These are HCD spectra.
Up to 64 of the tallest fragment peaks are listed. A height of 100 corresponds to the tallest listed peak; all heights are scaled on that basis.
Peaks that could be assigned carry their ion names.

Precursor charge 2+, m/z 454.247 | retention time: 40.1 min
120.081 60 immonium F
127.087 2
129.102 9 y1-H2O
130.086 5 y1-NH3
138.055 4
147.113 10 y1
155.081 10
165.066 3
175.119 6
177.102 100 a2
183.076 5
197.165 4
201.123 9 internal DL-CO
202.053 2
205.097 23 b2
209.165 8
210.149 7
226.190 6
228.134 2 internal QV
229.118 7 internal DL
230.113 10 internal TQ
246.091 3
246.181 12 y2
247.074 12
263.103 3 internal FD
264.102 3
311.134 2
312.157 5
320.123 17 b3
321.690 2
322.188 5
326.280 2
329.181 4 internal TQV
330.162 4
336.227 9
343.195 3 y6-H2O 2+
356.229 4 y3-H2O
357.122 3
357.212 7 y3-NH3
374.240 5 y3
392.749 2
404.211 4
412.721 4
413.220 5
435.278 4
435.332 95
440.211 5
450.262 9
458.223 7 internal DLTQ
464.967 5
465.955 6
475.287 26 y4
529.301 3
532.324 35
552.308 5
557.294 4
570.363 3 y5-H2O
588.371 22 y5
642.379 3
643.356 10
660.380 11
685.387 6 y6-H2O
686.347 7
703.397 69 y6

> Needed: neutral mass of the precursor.
Mass (neutral) 906.479 Da, computed as (m/z − 1.00728) × 2.

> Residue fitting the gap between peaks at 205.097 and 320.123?
They sit 115.026 apart, and that matches aspartate (D) (residue mass 115.027).

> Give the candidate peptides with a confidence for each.
GFDLTQVK [0.99]